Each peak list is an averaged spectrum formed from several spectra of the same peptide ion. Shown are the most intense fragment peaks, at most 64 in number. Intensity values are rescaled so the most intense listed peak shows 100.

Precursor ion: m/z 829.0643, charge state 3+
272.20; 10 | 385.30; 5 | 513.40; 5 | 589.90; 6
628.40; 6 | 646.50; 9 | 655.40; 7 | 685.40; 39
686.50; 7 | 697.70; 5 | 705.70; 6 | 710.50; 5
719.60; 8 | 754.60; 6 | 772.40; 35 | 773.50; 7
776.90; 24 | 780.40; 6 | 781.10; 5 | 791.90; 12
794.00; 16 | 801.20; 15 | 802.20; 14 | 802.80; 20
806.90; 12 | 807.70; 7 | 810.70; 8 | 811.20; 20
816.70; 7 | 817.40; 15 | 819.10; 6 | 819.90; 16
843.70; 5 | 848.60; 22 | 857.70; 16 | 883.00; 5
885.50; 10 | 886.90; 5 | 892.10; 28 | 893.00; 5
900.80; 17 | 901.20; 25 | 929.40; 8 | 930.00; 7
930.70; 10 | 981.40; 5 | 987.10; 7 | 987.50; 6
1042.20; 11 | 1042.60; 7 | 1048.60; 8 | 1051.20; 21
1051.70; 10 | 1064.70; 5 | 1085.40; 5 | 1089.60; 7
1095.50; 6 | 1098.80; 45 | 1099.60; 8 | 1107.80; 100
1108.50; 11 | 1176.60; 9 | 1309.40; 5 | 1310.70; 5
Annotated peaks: y2 272.20, y3 385.30, y4 513.40, y5 628.40, y6 685.40, y7 772.40, y8 885.50, y9 1048.60, y10 1176.60, y18++ 1051.70, b8 981.40, b9 1095.50, b11++ 655.40, b12++ 719.60, b14++ 857.70, b16++ 929.40, b17++ 987.10, b18++ 1051.20, b19++ 1107.80, b10-H2O++ 589.90, b12-H2O++ 710.50, b13-H2O++ 791.90, b14-H2O++ 848.60, b15-H2O++ 892.10, b18-H2O++ 1042.20, b19-H2O++ 1098.80, b11-H2O++ or y17-H2O+++ 646.50, b13++ or y14++ 801.20, b15++ or y16-H2O++ 900.80, y6 13C 686.50, y7 13C 773.50
First choice: GYYFHDTPNTIQYLSGDQLPR
Estimated confidence: high, 99%
PTMs: none
Formula: C113H161N29O35
Theoretical neutral mass: 2484.1710 Da
Share of listed intensity explained: 61%
Cleavages seen: 12 of 20
Protein match: Sister chromatid cohesion protein dcc1 (dcc1, Q09732)
Protein positions: 277-297
Taxon: Schizosaccharomyces pombe
Residues the ladder does not order: G1-Y3, F4-P8, T10-I11, P20-R21

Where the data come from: The sample was sourced from Schizosaccharomyces pombe. The technique used to fragment the peptides was CID. Fragment tolerance: 0.5 m/z.